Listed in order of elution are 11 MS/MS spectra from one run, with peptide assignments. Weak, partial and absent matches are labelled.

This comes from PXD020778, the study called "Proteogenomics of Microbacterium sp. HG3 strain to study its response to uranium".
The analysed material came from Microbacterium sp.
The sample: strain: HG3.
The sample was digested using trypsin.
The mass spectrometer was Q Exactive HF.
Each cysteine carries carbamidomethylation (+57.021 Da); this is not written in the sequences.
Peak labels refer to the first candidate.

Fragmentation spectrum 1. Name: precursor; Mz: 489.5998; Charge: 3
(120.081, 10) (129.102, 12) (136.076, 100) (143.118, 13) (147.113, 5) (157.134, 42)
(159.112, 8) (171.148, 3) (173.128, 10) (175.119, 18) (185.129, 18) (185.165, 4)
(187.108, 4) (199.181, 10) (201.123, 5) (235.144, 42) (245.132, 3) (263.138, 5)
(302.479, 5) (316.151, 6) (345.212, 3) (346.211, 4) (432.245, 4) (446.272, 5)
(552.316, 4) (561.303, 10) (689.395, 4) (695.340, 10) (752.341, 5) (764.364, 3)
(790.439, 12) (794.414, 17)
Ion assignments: [(175.119, "y1 +R"), (446.272, "y4 +GTL"), (561.303, "y5 +D"), (689.395, "y6 +K"), (790.439, "y7 +T"), (263.138, "b2 +YV"), (245.132, "b2-H2O"), (235.144, "a2"), (173.128, "internal-VT-CO"), (201.123, "internal-VT"), (316.151, "internal-VTD"), (136.076, "imm Y")]
Top candidate: YVVTDVTKDGTLR [confident]
Modified residues: none
Chemical formula: C64H107N17O22
Intensity explained: 55%
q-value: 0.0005
Residues whose order the peaks leave open: Y1-V2, V3-V6, G10-L12

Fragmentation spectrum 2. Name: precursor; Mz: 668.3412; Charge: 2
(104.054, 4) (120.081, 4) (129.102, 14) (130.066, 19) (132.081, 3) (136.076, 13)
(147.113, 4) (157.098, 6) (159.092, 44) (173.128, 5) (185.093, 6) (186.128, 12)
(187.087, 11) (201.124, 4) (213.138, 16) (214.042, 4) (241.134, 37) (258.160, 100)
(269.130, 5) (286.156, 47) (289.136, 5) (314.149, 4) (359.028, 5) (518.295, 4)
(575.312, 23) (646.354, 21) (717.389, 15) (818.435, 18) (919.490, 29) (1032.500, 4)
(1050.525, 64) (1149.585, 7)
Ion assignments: [(147.113, "y1 +K"), (518.295, "y6"), (575.312, "y7 +G"), (646.354, "y8 +A"), (717.389, "y9 +A"), (818.435, "y10 +T"), (919.490, "y11 +T"), (1050.525, "y12 +M"), (1149.585, "y13 +V"), (286.156, "b2 +WV"), (129.102, "y1-H2O"), (1032.500, "y12-H2O"), (258.160, "a2"), (104.054, "imm M"), (159.092, "imm W")]
Top candidate: WVMTTAAGGGASVK [leaning]; else WVMTTAAGGGGTVK [doubtful]
Another sequence also explains some of the peaks.

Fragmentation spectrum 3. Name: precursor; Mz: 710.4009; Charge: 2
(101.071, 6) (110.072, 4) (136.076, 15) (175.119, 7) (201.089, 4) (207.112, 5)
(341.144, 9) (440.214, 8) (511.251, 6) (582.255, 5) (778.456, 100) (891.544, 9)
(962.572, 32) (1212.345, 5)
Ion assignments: [(175.119, "y1 +R"), (778.456, "y8"), (891.544, "y9 +L"), (962.572, "y10 +A"), (201.089, "b2 +EA"), (341.144, "b4-H2O"), (440.214, "b5-H2O"), (511.251, "b6-H2O")]
Top candidate: EASAVALPPGAAPLR [fairly confident]
Modified residues: none
Chemical formula: C63H106N18O19
Intensity explained: 81%
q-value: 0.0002
Residues whose order the peaks leave open: E1-A2, S3-V5, P8-L14

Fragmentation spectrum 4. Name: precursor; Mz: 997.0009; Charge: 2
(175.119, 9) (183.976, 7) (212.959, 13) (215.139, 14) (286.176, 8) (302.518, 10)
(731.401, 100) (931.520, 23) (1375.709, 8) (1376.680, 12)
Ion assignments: [(175.119, "y1 +R"), (731.401, "y7"), (931.520, "y9 +TV"), (1375.709, "y13"), (215.139, "b2 +TL"), (286.176, "b3 +A")]
Top candidate: TLAANM[+15.9949]DESLTVPTATSVR [fairly confident]
Modified residues: oxidation on M6
Chemical formula: C82H141N23O32S
Intensity explained: 80%
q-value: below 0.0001
Residues whose order the peaks leave open: T1-L2, A4-M6, D7-L10, T11-V12, P13-V18

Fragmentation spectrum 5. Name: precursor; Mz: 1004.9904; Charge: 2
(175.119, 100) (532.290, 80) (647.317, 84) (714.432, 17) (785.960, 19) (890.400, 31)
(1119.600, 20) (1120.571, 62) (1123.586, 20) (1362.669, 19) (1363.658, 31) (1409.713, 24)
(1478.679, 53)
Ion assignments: [(175.119, "y1 +R"), (1362.669, "y12"), (532.290, "b4"), (647.317, "b5 +D"), (890.400, "b7 +QD")]
Top candidate: RFIDDQDNGAEEFLALR [fairly confident]
Modified residues: none
Chemical formula: C87H133N25O30
Intensity explained: 56%
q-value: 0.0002
From protein: Ketol-acid reductoisomerase (ilvC, A0ACD4B1R5)
Residues whose order the peaks leave open: R1-D4, Q6-D7, N8-L16

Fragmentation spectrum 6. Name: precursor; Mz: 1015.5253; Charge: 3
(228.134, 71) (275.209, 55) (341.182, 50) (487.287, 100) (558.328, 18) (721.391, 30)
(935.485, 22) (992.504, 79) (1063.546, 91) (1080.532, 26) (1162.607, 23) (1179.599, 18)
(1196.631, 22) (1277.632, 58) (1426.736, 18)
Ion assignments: [(275.209, "y2 +KK"), (487.287, "y4 +PD"), (558.328, "y5 +A"), (721.391, "y6 +Y"), (935.485, "y8 +DV"), (992.504, "y9 +G"), (1063.546, "y10 +A"), (1162.607, "y11 +V"), (1277.632, "y12 +D"), (228.134, "b2 +QV"), (1196.631, "b11"), (1426.736, "b13 +TE"), (1080.532, "b10-NH3"), (1179.599, "b11-NH3"), (341.182, "internal-PDK")]
Top candidate: QVIGDADRLEVTELDLDVAGDVYAPDKK [fairly confident]
Modified residues: none
Chemical formula: C132H214N34O48
Intensity explained: 100%
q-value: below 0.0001
Residues whose order the peaks leave open: Q1-V2, I3-V11, T12-E13, L14-L16, D21-V22, P25-D26

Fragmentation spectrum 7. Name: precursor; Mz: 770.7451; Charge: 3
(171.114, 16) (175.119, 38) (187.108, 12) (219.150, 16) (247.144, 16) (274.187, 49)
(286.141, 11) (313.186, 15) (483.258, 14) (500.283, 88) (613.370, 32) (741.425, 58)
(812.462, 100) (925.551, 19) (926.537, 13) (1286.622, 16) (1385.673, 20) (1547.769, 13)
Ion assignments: [(175.119, "y1 +R"), (274.187, "y2 +V"), (500.283, "y4 +PE"), (613.370, "y5 +L"), (741.425, "y6 +Q"), (812.462, "y7 +A"), (925.551, "y8 +I"), (171.114, "b2 +AV"), (286.141, "b3 +D"), (1286.622, "b13"), (1385.673, "b14 +V"), (483.258, "y4-NH3"), (187.108, "internal-VS"), (313.186, "internal-IAQ")]
Top candidate: AVDVSGVHEFSTGVIAQLPEVR [fairly confident]
Modified residues: none
Chemical formula: C102H164N28O33
Intensity explained: 89%
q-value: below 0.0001
Residues whose order the peaks leave open: A1-V2, V4-G13, P19-E20

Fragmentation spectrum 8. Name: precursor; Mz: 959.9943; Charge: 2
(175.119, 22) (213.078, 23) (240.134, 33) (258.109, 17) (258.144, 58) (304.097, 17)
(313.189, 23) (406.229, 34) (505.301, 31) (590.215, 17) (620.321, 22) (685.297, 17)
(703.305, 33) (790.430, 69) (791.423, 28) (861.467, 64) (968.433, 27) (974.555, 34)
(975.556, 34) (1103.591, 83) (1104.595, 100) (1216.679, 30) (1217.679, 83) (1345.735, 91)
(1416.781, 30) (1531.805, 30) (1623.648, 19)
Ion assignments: [(406.229, "y4"), (505.301, "y5 +V"), (620.321, "y6 +D"), (790.430, "y8 +GL"), (861.467, "y9 +A"), (974.555, "y10 +I"), (1103.591, "y11 +E"), (1216.679, "y12 +I"), (258.144, "b3 +LSG"), (703.305, "b8"), (240.134, "b3-H2O"), (685.297, "b8-H2O"), (304.097, "internal-GMD"), (313.189, "internal-AGAI"), (975.556, "y10 iso1"), (1104.595, "y11 iso1")]
Top candidate: LSGMDAGAIEIAGLDVASTK [fairly confident]
Modified residues: none
Chemical formula: C81H139N21O30S
Intensity explained: 64%
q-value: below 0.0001
From protein: ATP-binding cassette domain-containing protein (NMQ05_03535, A0ACD4B8B4)
Residues whose order the peaks leave open: L1-G3, M4-A8, G13-L14, A17-K20

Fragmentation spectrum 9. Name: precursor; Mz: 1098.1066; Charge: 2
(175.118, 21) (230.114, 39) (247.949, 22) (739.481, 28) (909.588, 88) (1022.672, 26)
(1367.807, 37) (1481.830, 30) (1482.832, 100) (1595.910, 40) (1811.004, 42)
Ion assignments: [(175.118, "y1 +R"), (739.481, "y7"), (909.588, "y9 +GL"), (1022.672, "y10 +I"), (1481.830, "y14"), (230.114, "b2 +QT")]
Top candidate: QTGVSQLDTNEIGLAILGPLR [fairly confident]
Modified residues: none
Chemical formula: C95H163N27O32
Intensity explained: 49%
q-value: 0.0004
From protein: Transcriptional regulator NrdR (nrdR, A0ACD4BAF9)
Residues whose order the peaks leave open: Q1-T2, G3-L7, D8-E11, G13-L14, A15-L20

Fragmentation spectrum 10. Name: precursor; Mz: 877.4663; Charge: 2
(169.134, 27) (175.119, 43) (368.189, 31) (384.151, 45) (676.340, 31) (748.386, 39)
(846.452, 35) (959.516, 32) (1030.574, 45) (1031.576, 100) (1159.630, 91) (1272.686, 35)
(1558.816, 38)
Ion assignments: [(175.119, "y1 +R"), (676.340, "y6"), (846.452, "y8 +VA"), (959.516, "y9 +L"), (1030.574, "y10 +A"), (368.189, "b4"), (169.134, "a2"), (384.151, "internal-PGND")]
Top candidate: VPGNDLQALVALAEGMR [fairly confident]
Modified residues: none
Chemical formula: C75H128N22O24S
Intensity explained: 49%
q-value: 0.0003
Residues whose order the peaks leave open: V1-N4, D5-Q7, V10-A11, L12-M16

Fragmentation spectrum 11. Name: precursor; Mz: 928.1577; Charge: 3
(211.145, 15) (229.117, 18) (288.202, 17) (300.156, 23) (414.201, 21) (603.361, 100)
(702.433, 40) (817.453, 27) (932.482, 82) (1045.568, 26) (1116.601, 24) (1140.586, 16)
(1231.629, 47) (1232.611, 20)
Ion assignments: [(288.202, "y2 +LR"), (603.361, "y5 +PAF"), (702.433, "y6 +V"), (817.453, "y7 +D"), (932.482, "y8 +D"), (1045.568, "y9 +I"), (1116.601, "y10 +A"), (1231.629, "y11 +D"), (229.117, "b2 +ID"), (300.156, "b3 +A"), (211.145, "internal-PL")]
Top candidate: IDAAGVAPLAETLSEIDAIDDVPAFLR [fairly confident]
Modified residues: none
Chemical formula: C124H200N30O42
Intensity explained: 88%
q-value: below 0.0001
Residues whose order the peaks leave open: I1-D2, A4-I16, P23-F25, L26-R27